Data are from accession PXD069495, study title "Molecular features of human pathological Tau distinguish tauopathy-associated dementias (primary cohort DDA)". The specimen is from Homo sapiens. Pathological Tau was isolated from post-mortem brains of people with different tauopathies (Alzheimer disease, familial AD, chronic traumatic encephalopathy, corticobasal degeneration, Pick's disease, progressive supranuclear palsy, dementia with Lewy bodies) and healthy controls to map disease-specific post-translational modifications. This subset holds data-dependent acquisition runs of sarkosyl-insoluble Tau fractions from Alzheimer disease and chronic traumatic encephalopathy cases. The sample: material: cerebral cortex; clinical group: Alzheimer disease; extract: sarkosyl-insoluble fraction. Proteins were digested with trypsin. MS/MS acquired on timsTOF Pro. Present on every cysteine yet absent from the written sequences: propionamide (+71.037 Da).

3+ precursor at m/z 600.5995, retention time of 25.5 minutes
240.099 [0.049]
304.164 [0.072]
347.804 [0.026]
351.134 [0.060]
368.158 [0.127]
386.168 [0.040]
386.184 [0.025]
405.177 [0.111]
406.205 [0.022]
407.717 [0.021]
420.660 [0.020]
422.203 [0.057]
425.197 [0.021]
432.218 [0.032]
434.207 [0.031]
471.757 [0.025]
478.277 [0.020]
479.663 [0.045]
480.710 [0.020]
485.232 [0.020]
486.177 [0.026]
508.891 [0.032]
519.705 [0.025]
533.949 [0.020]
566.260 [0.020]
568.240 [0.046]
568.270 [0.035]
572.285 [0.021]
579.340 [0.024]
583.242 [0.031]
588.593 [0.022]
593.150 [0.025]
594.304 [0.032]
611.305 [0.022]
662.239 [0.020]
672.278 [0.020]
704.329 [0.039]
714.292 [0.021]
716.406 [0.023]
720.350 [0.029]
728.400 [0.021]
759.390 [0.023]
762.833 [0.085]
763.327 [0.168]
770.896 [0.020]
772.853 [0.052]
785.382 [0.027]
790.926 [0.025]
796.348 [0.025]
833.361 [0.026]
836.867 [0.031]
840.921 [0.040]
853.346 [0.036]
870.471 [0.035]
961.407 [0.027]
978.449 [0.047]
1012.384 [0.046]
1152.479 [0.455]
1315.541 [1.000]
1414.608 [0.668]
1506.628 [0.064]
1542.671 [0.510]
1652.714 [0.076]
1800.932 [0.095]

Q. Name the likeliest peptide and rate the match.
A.
1. EQQVYCEEMREER (0.99)

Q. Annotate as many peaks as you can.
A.
- b2-18, 240.099
- y2, 304.164
- b3-18, 368.158
- b3, 386.168
- y6^2+, 425.197
- y7-18^2+, 480.710
- b4, 485.232
- y8-17^2+, 568.240
- y4-17, 572.285
- y5, 720.350
- y11-18^2+, 762.833
- y11-17^2+, 763.327
- y7-17, 961.407
- y7, 978.449
- y8, 1152.479
- y9, 1315.541
- y10, 1414.608
- y11, 1542.671
- y12-18, 1652.714

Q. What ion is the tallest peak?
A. m/z 1315.541 = y9; the last 9 residues (YCEEMREER), charge 1+.

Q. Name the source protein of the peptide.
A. Mitofusin-2 (MFN2, O95140), residues 385 to 397.